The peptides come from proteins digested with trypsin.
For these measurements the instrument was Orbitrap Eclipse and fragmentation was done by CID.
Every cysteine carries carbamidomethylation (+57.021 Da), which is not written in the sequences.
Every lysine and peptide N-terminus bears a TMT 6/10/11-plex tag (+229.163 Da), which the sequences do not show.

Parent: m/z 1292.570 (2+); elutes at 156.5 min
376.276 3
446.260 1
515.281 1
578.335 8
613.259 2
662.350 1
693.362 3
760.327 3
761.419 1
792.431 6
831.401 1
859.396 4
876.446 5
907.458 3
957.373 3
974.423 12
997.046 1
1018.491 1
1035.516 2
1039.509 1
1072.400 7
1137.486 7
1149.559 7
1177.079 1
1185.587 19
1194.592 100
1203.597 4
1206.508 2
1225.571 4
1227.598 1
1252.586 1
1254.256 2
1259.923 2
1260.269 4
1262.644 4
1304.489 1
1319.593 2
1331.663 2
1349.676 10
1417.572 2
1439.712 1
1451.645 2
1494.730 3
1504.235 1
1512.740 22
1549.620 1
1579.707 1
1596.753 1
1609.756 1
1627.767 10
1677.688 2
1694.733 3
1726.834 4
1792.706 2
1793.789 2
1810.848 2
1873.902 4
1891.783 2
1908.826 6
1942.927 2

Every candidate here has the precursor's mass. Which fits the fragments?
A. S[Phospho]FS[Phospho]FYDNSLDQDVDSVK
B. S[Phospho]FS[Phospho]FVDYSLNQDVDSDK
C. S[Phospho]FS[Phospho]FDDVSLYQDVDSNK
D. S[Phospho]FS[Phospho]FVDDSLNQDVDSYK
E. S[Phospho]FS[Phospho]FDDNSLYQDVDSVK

Final answer: B, S[Phospho]FS[Phospho]FVDYSLNQDVDSDK. Looking at matched b and y ions, we get 3 for A, 19 for B, 3 for C, 7 for D and 3 for E.

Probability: 0.99
Ion assignments: 376.28 y1; 578.34 y3; 693.36 y4; 792.43 y5; 907.46 y6; 1035.52 y7; 1149.56 y8; 1262.64 y9; 1349.68 y10; 1512.74 y11; 1627.77 y12; 1726.83 y13; 1873.90 y14; 957.37 b5; 1072.40 b6; 1549.62 b10; 1677.69 b11; 1792.71 b12; 1891.78 b13; 1018.49 y7-NH3; 1331.66 y10-H2O; 1494.73 y11-H2O; 1609.76 y12-H2O; 1942.93 y15-H3PO4; 446.26 b2-H3PO4; 613.26 b3-H3PO4; 760.33 b4-H3PO4; 859.40 b5-H3PO4; 974.42 b6-H3PO4; 1137.49 b7-H3PO4; 1304.49 b8-H2O; 1417.57 b9-H2O; 1451.65 b10-H3PO4; 1579.71 b11-H3PO4; 1694.73 b12-H3PO4; 1793.79 b13-H3PO4; 1908.83 b14-H3PO4